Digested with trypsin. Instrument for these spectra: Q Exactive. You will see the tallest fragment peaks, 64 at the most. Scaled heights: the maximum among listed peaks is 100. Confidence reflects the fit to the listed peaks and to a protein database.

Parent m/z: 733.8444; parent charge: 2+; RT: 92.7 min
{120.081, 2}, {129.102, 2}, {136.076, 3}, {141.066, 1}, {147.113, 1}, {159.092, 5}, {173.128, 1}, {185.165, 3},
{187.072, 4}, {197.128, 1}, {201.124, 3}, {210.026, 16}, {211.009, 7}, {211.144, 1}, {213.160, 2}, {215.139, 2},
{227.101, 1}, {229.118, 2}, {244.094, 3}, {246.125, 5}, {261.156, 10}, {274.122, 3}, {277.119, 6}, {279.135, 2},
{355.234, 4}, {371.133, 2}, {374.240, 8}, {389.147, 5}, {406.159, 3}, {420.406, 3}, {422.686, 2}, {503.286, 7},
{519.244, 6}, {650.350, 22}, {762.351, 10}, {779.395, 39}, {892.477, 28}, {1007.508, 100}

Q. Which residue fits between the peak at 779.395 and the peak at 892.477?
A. Difference 113.082, in line with leucine or isoleucine (L/I) (residue mass 113.084).

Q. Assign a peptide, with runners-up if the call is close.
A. ADSWDLEFEINK [99%]

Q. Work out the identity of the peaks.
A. 120.081 imm(F); 129.102 y1-H2O; 147.113 y1; 159.092 imm(W); 187.072 b2; 201.124 DL-CO internal; 229.118 DL internal; 261.156 y2; 277.119 EF internal; 371.133 DSW-H2O internal; 374.240 y3; 389.147 DSW internal; 406.159 EFE internal; 503.286 y4; 519.244 LEFE internal; 650.350 y5; 779.395 y6; 892.477 y7; 1007.508 y8